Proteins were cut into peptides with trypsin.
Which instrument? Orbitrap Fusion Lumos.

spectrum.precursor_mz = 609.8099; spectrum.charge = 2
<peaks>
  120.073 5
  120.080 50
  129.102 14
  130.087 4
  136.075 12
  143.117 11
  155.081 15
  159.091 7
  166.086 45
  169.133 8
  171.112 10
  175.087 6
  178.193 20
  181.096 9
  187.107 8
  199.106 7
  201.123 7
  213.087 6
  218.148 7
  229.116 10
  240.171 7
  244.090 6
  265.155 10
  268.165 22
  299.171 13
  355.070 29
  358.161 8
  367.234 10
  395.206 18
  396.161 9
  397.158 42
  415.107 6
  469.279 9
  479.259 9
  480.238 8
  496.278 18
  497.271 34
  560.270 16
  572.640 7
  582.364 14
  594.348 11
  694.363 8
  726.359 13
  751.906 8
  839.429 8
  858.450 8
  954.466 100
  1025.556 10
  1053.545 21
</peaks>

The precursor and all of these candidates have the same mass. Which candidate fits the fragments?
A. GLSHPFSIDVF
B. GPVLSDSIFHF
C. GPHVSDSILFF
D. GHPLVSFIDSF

Option A: GLSHPFSIDVF. Matched ions (b and y): 8 for A, 4 for B, 3 for C and 2 for D.

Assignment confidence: 0.99
Fragment annotation: y1 = 166.086 | y2 = 265.155 | b2 = 171.112 | b4 = 395.206 | b7 = 726.359 | b8 = 839.429 | b9 = 954.466 | b10 = 1053.545 | a2 = 143.117 | int. PFSID = 560.270 | immonium F = 120.080